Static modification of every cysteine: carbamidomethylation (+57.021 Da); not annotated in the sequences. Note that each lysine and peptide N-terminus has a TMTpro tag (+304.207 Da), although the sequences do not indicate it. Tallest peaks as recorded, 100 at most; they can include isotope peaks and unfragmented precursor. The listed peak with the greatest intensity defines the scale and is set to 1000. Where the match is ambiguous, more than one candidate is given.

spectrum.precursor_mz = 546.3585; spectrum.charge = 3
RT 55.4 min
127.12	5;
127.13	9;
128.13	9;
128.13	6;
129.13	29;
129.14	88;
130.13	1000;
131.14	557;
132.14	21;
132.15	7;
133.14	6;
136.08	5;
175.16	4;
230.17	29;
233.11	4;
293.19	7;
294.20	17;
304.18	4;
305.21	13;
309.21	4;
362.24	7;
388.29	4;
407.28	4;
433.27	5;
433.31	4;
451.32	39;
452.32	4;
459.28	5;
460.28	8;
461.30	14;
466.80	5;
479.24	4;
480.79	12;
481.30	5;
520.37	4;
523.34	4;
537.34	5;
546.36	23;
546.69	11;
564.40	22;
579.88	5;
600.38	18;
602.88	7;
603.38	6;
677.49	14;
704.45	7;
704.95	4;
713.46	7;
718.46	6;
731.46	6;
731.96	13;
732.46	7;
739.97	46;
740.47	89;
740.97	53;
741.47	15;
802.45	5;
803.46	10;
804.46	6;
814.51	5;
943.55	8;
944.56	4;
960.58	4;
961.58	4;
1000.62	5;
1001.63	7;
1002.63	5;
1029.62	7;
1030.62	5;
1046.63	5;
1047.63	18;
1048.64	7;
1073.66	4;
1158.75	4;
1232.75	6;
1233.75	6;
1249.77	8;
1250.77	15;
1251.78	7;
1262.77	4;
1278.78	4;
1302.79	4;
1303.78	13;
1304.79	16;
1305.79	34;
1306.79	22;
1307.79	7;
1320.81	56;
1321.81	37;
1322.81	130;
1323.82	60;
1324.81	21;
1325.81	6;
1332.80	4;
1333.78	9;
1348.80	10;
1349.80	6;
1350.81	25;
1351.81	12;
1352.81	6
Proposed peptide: GVRLTELLK
Probability correct: 99%
Modified residues: only the fixed ones
Formula: C62[13C]14H135N15[15N]4O19
Calculated mass: 1636.0533 Da
Precursor error: +0.2 ppm
Intensity explained: 67%
Annotated peaks: reporter ion (127.12); reporter ion (127.13); reporter ion (128.13); reporter ion (128.13); reporter ion (129.13); reporter ion (129.14); reporter ion (130.13); reporter ion (131.14); reporter ion (132.14); reporter ion (132.15); reporter ion (133.14); tag ion (305.21); b3^2+ (309.21); b1 (362.24); a2 (433.31); y1 (451.32); y1 13C (452.32); b2 (461.30); b6^2+ (480.79); b6^2+ 13C (481.30); b7^2+ (537.34); precursor^3+ (546.36); precursor^3+ 13C (546.69); y2 (564.40); y7-H2O^2+ (579.88); b3-NH3 (600.38); y3 (677.49); b4-NH3 (713.46); b5-NH3 (814.51); b6-NH3 (943.55); b6-NH3 13C (944.56); b6 (960.58); b6 13C (961.58); b7 (1073.66); y7-H2O (1158.75)

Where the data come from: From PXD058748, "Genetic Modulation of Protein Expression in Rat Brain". Sample from Rattus norvegicus. Conditions of this sample: material: whole brain. Digestion of the proteins employed trypsin. The fragmentation method was HCD, and the measurements were made on Orbitrap Fusion.